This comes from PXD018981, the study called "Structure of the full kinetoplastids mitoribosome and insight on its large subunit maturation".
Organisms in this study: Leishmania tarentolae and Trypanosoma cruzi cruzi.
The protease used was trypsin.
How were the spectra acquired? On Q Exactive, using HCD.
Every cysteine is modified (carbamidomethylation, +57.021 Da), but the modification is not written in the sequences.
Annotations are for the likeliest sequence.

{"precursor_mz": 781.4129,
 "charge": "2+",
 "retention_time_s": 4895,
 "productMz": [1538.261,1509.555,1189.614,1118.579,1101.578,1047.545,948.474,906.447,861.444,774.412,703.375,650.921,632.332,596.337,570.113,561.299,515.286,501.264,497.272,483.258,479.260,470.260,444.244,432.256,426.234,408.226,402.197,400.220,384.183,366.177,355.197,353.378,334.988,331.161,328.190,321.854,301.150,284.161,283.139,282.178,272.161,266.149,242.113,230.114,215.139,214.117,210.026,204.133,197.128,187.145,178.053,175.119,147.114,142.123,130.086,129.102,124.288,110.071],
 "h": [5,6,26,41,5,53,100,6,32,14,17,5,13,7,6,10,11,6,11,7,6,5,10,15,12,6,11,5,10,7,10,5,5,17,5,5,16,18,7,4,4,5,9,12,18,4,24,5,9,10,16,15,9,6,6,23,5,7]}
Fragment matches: 948.474 y10, 1047.545 y11, 1118.579 y12, 861.444 y9, 1189.614 y13, 284.161 b3-H2O, 215.139 b2, 703.375 y7, 331.161 int. TSAA, 301.150 int. SAAA, 175.119 y1, 432.256 y4, 774.412 y8, 632.332 y6, 426.234 b5-H2O, 230.114 int. SAA, 515.286 b6, 497.272 b6-H2O, 561.299 y5, 355.197 b4-H2O, 187.145 a2, 444.244 b5, 197.128 b2-H2O, 596.337 b7-H2O, 214.117 int. AAA
Best match: LTSAAAVSSAAAESAVR, near certain, 99%
Molecular formula: C64H112N20O25; Monoisotopic mass: 1560.8107 Da; Precursor mass error: +0.3 ppm; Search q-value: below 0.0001; Organism: Leishmania tarentolae; Order not shown by the fragments: L1-T2, S3-A4, S14-V16